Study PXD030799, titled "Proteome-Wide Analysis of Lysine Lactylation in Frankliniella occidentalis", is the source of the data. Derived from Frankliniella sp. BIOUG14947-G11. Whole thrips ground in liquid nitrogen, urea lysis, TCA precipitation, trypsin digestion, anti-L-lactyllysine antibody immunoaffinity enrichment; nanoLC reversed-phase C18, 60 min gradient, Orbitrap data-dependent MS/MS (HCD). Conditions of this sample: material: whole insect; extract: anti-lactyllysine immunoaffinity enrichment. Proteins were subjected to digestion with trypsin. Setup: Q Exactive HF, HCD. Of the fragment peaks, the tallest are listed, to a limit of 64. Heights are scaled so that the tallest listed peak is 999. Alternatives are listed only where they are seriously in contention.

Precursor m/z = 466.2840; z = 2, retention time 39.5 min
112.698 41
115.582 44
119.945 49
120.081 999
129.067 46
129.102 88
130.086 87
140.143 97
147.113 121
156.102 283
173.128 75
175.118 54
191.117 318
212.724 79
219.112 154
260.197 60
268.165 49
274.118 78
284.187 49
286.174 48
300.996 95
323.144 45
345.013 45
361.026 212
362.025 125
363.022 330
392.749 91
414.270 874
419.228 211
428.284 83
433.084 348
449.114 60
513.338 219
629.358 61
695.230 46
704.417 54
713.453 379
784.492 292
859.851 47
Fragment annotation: immonium F 120.081, y1-H2O 129.102, y1-NH3 130.086, y1 147.113, a2 191.117, b2 219.112, y2 260.197, int PGL 268.165, y7++ 392.749, y4 414.270, b3 419.228, y5 513.338, y6 713.453, y7 784.492
Shortlist: {"FAK(+72.02)VPGLK": "90%"}
Theoretical neutral mass: 930.5539 Da | Error: -0.4 ppm | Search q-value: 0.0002 | Neutral mass: 930.553 Da